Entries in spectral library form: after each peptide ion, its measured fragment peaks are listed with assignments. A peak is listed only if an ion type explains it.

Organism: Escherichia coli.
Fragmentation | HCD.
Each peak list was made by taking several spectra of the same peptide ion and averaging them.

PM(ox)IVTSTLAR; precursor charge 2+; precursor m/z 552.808
86.10 / 990 [imm L/I]
104.05 / 65 [imm M]
175.12 / 422 [y1]
181.10 / 359 [b2-CH4SO]
217.10 / 72 [a2]
245.10 / 999 [b2]
294.18 / 72 [b3-CH4SO]
358.18 / 257 [b3]
457.25 / 62 [b4]
520.81 / 195 [precursor-CH4SO^2]
547.32 / 174 [y5]
648.37 / 506 [y6]
747.44 / 518 [y7]
860.52 / 576 [y8]
943.55 / 127 [y9-CH4SO]
1007.55 / 67 [y9]
Confidence in the match: 99%

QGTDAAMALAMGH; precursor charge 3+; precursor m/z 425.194
141.07 / 48 [int. GT-H2O]
156.08 / 999 [y1]
158.09 / 65 [a2]
159.08 / 37 [int. GT]
195.09 / 169 [y2-H2O]
213.10 / 722 [y2]
256.17 / 49 [int. ALA]
269.13 / 51 [b3-H2O]
270.11 / 58 [b3-NH3]
344.14 / 308 [y3]
384.15 / 69 [b4-H2O]
385.13 / 177 [b4-NH3]
402.16 / 47 [b4]
415.18 / 372 [y4]
455.19 / 140 [b5-H2O]
456.17 / 208 [b5-NH3]
473.20 / 46 [b5]
526.23 / 154 [b6-H2O]
527.21 / 122 [b6-NH3]
528.26 / 124 [y5]
544.24 / 114 [b6]
599.30 / 135 [y6]
657.27 / 67 [b7-H2O]
Confidence in the match: 99%